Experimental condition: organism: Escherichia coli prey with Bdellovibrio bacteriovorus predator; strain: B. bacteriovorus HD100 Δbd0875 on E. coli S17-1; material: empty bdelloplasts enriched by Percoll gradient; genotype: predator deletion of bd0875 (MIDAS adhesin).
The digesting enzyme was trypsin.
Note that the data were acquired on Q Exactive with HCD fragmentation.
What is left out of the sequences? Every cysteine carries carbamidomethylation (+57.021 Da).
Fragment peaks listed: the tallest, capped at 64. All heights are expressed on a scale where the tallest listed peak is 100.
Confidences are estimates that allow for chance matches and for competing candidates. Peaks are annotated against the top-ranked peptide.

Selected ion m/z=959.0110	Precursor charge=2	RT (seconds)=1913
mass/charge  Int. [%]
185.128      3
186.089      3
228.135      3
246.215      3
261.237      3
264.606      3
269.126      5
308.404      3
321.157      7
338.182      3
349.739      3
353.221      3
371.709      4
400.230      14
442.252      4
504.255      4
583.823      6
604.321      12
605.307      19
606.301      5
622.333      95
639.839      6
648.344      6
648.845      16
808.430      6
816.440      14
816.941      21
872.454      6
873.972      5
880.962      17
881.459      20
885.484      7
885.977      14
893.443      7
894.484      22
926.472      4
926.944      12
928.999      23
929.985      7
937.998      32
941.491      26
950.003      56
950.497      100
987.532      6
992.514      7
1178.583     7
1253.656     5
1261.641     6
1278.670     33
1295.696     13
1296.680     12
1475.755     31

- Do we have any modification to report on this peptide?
  No.

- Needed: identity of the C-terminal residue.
  Arginine (R).

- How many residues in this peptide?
  It has 16 residues.

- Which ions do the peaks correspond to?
  * 338.182 = y2+
* 622.333 = y5+
* 893.443 = y8+
* 992.514 = y9+
* 1178.583 = y10+
* 1475.755 = y13+
* 816.440 = y14++
* 894.484 = y15++
* 442.252 = b3+
* 1295.696 = b11+
* 648.344 = b11++
* 321.157 = y2-NH3+
* 605.307 = y5-NH3+
* 885.484 = y15-H2O++
* 885.977 = y15-NH3++
* 269.126 = b2-NH3+
* 1278.670 = b11-NH3+
* 639.839 = b11-NH3++
* 950.003 = precursor-H2O++
* 950.497 = precursor-NH3++
* 816.941 = y14++ M+1

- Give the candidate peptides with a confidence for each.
  ERRPLSWVVGDQGVYR
Confidence: very high, 99%
Could also be: -

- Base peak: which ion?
  m/z 950.497: precursor-NH3++, the whole peptide after loss of ammonia.

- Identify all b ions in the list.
  b3 and b11.

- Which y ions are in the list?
  y2, y5, y8, y9, y10, y13, y14 and y15.